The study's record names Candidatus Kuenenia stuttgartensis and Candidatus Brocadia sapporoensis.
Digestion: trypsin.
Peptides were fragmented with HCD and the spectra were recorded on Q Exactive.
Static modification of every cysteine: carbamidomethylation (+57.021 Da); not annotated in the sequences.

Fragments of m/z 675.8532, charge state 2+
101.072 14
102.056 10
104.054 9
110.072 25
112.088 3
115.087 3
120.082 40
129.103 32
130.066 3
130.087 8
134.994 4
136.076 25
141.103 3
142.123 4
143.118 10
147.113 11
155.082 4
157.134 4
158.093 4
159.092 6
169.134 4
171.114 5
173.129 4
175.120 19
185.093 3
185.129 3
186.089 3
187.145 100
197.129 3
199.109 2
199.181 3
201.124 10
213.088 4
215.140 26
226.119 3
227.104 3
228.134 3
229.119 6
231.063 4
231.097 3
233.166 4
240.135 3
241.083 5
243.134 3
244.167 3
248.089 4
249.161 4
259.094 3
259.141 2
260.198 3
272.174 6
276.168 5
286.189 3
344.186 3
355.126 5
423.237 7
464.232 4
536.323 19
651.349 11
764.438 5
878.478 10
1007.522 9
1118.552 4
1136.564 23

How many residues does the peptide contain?
11 residues in total.

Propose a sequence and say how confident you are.
TIEENLDLFTR - 99%

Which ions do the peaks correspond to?
102.056 (E immonium) | 112.088 (R-NH3 immonium) | 120.082 (F immonium) | 158.093 (y_1-NH3) | 175.120 (y_1) | 187.145 (a_2) | 197.129 (b_2-H2O) | 201.124 (internal LD-CO) | 215.140 (b_2) | 228.134 (internal NL) | 229.119 (internal LD) | 231.097 (internal EE-CO) | 241.083 (internal EE-H2O) | 243.134 (internal IE) | 259.094 (internal EE) | 259.141 (y_2-NH3) | 276.168 (y_2) | 344.186 (b_3) | 423.237 (y_3) | 536.323 (y_4) | 651.349 (y_5) | 764.438 (y_6) | 878.478 (y_7) | 1007.522 (y_8) | 1118.552 (y_9-H2O) | 1136.564 (y_9)

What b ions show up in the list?
b2 and b3.

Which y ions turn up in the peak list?
y1, y2, y3, y4, y5, y6, y7, y8 and y9.

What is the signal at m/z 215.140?
Peak at m/z 215.140, assigned b_2: the first 2 residues (TI), charge 1+.